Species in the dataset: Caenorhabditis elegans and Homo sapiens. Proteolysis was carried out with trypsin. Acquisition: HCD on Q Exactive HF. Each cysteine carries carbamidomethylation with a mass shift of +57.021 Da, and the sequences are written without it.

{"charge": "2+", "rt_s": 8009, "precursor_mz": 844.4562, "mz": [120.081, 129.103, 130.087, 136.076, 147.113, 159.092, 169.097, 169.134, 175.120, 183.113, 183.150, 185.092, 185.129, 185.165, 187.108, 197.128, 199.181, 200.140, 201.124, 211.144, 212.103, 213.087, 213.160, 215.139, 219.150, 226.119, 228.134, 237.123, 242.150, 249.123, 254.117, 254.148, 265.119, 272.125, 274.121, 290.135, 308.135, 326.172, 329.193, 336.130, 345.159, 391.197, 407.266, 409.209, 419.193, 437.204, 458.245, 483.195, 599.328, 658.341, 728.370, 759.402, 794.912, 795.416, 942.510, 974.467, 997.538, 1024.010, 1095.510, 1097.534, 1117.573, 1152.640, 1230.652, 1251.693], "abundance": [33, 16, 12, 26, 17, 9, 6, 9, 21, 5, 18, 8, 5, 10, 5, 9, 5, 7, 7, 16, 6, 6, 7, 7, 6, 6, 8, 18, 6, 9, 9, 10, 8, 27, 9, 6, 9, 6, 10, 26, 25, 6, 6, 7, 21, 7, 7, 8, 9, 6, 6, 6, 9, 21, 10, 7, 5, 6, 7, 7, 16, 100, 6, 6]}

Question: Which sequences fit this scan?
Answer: STTFVPITLEGNVPGR
Match probability: 0.99
Other possibilities: none in contention

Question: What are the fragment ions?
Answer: {"y1": 175.120, "y3": 329.193, "y6": 599.328, "y7": 728.370, "y9": 942.510, "y11": 1152.640, "b3": 290.135, "b4": 437.204, "b3-H2O": 272.125, "b4-H2O": 419.193, "a4": 409.209, "immonium F": 120.081}